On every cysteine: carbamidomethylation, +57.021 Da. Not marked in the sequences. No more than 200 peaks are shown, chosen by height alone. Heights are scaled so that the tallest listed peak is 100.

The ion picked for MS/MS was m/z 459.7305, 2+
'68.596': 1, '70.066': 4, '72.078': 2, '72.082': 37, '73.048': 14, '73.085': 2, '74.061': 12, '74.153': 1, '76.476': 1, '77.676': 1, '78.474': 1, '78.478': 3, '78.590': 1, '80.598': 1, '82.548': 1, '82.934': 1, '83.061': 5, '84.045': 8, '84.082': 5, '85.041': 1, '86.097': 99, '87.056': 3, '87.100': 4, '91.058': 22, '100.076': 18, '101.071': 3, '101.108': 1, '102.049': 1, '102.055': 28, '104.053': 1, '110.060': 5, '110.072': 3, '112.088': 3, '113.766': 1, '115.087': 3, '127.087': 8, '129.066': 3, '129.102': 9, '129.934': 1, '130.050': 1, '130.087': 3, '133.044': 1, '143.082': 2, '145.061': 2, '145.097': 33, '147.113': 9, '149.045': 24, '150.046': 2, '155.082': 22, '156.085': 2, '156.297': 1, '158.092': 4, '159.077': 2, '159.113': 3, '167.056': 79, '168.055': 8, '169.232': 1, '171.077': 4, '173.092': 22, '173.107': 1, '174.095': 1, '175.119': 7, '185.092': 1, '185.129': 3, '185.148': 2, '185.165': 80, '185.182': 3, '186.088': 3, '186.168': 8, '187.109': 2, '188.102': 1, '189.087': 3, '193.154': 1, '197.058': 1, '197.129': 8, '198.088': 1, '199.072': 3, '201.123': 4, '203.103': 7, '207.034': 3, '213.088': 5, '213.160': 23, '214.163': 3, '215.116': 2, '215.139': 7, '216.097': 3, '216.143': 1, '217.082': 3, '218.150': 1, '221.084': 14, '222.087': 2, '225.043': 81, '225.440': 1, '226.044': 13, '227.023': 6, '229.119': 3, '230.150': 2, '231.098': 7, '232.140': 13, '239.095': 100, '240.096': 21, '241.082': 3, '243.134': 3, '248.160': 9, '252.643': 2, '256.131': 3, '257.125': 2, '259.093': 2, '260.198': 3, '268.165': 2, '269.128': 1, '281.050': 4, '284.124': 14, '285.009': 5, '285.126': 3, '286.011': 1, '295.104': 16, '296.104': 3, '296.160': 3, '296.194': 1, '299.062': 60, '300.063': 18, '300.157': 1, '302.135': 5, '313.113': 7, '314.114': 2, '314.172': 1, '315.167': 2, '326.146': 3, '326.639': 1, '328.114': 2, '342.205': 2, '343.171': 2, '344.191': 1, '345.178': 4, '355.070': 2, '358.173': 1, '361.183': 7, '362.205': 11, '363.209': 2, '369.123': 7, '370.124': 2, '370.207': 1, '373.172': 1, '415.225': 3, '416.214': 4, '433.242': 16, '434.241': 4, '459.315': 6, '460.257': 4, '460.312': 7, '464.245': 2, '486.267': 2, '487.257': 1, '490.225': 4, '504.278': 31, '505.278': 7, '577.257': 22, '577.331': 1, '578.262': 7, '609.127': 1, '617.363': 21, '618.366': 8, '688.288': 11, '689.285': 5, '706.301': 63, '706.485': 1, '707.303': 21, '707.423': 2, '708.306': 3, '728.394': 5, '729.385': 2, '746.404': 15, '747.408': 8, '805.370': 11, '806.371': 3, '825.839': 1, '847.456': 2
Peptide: LVESEEGR (prob. 98%)
Modified residues: none
Chemical formula: C37H63N11O16
Mass error: +1.1 ppm
Backbone bonds with an ion: 7 of 7
Residues the ladder does not order: none
Assignments:
y1: 175.119
y2: 232.140
y3: 361.183
y4: 490.225
y5: 577.257
y6: 706.301
y7: 805.370
b2: 213.160
b3: 342.205
y1-NH3: 158.092
y2-NH3: 215.116
y3-H2O: 343.171
y6-H2O: 688.288
a2: 185.165
immonium V: 72.082
immonium E-H2O: 84.045
immonium L/I: 86.097
immonium E: 102.055
immonium R-NH3: 112.088
immonium V M+1: 73.085
immonium L/I M+1: 87.100
a2 M+1: 186.168
b2 M+1: 214.163
y5 M+1: 578.262
y6-H2O M+1: 689.285
y6 M+1: 707.303
y6 M+2: 708.306
y7 M+1: 806.371

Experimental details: The protease here was trypsin. MS2 fragmentation method: HCD.